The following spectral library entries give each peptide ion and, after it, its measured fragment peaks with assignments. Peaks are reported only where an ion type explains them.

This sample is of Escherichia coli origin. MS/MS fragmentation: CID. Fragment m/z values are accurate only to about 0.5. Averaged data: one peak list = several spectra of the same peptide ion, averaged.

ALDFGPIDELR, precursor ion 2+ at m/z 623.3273
185.1 2 b2
300.1 18 b3
417.3 8 y3
419.2 14 a4
447.0 11 b4
473.8 7 y8^2
486.1 3 b5-H2O
504.1 32 b5
505.2 8 b5+i
531.4 30 y9^2
532.2 24 y4
533.3 5 y4+i
696.2 3 b7-H2O
714.3 8 b7
715.3 3 b7+i
742.3 88 y6
743.4 30 y6+i
799.3 100 y7
800.4 37 y7+i
829.3 4 b8
946.4 39 y8
947.5 18 y8+i
958.4 4 b9
959.5 2 b9+i
1061.4 45 y9
1062.5 22 y9+i
1071.4 4 b10
1072.4 3 b10+i
How sure: very strong

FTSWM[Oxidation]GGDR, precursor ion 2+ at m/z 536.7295
175.1 4 y1
221.2 15 a2
231.2 7 b2-H2O
249.2 17 b2
318.2 7 b3-H2O
347.3 5 y3
404.0 82 y4
405.1 9 y4+i
412.9 18 y7^2
463.4 11 y8^2
504.3 23 b4-H2O
551.2 38 y5
552.2 8 y5+i
651.2 5 b5-H2O
669.5 8 b5
737.4 33 y6
738.4 10 y6+i
806.4 7 y7-H2O
824.3 100 y7
825.4 35 y7+i
898.5 4 b8
925.4 9 y8
926.4 4 y8+i
How sure: very strong